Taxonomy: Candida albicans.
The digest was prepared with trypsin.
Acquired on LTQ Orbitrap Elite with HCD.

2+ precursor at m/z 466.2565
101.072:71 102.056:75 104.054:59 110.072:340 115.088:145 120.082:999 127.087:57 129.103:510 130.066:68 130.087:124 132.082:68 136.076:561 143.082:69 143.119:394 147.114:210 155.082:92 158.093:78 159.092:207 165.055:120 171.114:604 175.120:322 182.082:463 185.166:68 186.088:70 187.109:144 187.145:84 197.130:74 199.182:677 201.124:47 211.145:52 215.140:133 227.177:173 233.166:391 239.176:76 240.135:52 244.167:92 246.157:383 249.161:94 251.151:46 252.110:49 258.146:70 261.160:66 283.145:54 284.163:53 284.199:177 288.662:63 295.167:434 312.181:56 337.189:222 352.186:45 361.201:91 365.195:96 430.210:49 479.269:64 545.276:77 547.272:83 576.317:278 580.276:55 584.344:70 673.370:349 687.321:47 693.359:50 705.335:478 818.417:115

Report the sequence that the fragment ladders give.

Converting the precursor at m/z 466.2565 (2+) to neutral mass gives 930.498 Da.

y ladder, starting at 19.018 for water plus a proton, read from the C-terminus:
y1 175.120: +156.102 = R
y2 246.157: +71.037 = A
y? 705.335: +459.178 = a gap, left open
y? 818.417: +113.082 = L/I
Step from the last y ion to MH+: 113.09 = L/I

Starting from a proton (1.007), the b series reads from the N-terminus:
b2 227.177: +226.170 = a gap consistent with L/I + L/I
b3 284.199: +57.022 = G

Across the two ladders, b 284.199 to the complement of y 246.157: 402.16 = a gap, left open

Putting the steps together: LLG<402.16>AR. This is not a full sequence. Any L could be I.

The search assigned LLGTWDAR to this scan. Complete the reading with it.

The gap of 402.16 is TWD, calculated 402.154.
Calculated mass 930.492 Da; observed 930.498 Da.

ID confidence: very high
Explained peaks: y1-NH3 = 158.093 | Imm-W = 159.092 | y1 = 175.120 | a2 = 199.182 | b2 = 227.177 | y2 = 246.157 | b3 = 284.199 | y6-H2O = 687.321 | y6 = 705.335 | y7 = 818.417